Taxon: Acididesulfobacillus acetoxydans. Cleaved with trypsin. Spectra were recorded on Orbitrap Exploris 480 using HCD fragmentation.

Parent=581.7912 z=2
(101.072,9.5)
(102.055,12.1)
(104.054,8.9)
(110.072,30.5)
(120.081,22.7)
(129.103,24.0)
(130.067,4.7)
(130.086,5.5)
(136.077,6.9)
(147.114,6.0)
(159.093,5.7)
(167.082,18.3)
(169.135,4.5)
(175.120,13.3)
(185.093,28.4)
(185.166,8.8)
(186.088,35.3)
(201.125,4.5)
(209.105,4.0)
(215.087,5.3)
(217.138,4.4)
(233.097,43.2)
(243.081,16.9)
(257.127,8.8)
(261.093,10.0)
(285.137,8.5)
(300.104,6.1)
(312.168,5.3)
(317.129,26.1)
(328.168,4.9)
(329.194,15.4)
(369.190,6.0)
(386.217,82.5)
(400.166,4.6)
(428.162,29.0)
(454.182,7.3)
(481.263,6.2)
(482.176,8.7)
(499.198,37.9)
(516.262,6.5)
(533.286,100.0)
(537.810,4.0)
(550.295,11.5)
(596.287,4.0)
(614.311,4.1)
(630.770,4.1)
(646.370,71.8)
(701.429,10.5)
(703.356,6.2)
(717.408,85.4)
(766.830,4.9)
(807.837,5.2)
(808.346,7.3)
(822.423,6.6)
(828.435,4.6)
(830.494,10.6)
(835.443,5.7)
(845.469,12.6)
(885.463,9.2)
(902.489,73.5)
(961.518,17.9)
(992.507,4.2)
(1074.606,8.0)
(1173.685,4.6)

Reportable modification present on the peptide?
No modification to report.

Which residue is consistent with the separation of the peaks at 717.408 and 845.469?
The step is 128.061; glutamine (Q) has residue mass 128.059 and matches it.

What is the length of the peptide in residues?
The peptide is 11 residues long.

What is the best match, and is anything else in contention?
EMGQALFGPGR
Reliability: high, 99%

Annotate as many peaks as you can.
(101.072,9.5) immonium Q
(102.055,12.1) a1
(104.054,8.9) immonium M
(110.072,30.5) unassigned
(120.081,22.7) immonium F
(129.103,24.0) unassigned
(130.067,4.7) unassigned
(130.086,5.5) unassigned
(136.077,6.9) unassigned
(147.114,6.0) unassigned
(159.093,5.7) unassigned
(167.082,18.3) unassigned
(169.135,4.5) unassigned
(175.120,13.3) y1
(185.093,28.4) unassigned
(185.166,8.8) unassigned
(186.088,35.3) GQ internal
(201.125,4.5) unassigned
(209.105,4.0) unassigned
(215.087,5.3) unassigned
(217.138,4.4) unassigned
(233.097,43.2) a2
(243.081,16.9) b2-18
(257.127,8.8) GQA internal
(261.093,10.0) b2
(285.137,8.5) unassigned
(300.104,6.1) b3-18
(312.168,5.3) y3-17
(317.129,26.1) MGQ internal
(328.168,4.9) unassigned
(329.194,15.4) y3
(369.190,6.0) y4-17
(386.217,82.5) y4
(400.166,4.6) unassigned
(428.162,29.0) b4-18
(454.182,7.3) unassigned
(481.263,6.2) unassigned
(482.176,8.7) unassigned
(499.198,37.9) b5-18
(516.262,6.5) y5-17
(533.286,100.0) y5
(537.810,4.0) unassigned
(550.295,11.5) unassigned
(596.287,4.0) unassigned
(614.311,4.1) unassigned
(630.770,4.1) unassigned
(646.370,71.8) y6
(701.429,10.5) unassigned
(703.356,6.2) unassigned
(717.408,85.4) y7
(766.830,4.9) unassigned
(807.837,5.2) unassigned
(808.346,7.3) unassigned
(822.423,6.6) unassigned
(828.435,4.6) y8-17
(830.494,10.6) unassigned
(835.443,5.7) unassigned
(845.469,12.6) y8
(885.463,9.2) y9-17
(902.489,73.5) y9
(961.518,17.9) unassigned
(992.507,4.2) unassigned
(1074.606,8.0) unassigned
(1173.685,4.6) unassigned

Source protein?
Multimeric flavodoxin WrbA (DEACI_2590, A0A8S0W8M1), residues 172 to 182.